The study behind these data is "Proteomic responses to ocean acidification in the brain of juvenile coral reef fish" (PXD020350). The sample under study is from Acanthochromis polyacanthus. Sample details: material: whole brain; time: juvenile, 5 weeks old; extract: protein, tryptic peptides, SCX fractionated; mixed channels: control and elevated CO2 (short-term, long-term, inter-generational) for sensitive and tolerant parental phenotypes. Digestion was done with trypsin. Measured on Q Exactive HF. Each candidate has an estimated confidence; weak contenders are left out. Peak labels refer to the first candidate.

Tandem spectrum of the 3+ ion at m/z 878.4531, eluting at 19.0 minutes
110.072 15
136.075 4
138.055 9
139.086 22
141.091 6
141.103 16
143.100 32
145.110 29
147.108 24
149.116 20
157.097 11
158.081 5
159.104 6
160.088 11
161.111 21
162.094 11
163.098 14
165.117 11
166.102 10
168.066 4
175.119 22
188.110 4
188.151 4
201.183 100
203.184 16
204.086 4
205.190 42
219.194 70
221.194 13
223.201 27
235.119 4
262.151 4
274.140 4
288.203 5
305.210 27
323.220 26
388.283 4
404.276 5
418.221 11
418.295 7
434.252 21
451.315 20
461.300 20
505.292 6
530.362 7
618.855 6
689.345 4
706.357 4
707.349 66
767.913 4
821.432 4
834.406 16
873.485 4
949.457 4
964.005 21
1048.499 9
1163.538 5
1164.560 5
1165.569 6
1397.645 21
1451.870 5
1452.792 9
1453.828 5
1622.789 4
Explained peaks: 175.12 [y1], 418.22 [y3], 834.41 [y7], 1048.50 [y9], 1163.54 [y10], 1397.65 [y12], 964.01 [y14(2+)], 434.25 [b1], 505.29 [b2], 707.35 [b4], 618.86 [b6(2+)], 689.35 [b4-H2O], 1452.79 [b8-H2O], 110.07 [immonium H]
Ranked matches:
1. [iTRAQ8plex]-EASDPK[iTRAQ8plex]PHDVDSSLEGWR (prob. 99%)
Modified residues: an iTRAQ 8-plex tag on the N-terminus and an iTRAQ 8-plex tag on K6
Chemical formula: C100[13C]14H177N31[15N]2O38
Calculated mass: 2632.3343 Da
Mass error: +1.2 ppm
Explained intensity: 25%
Backbone bonds with an ion: 9 of 17
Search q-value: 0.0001
Observed mass: 2632.337 Da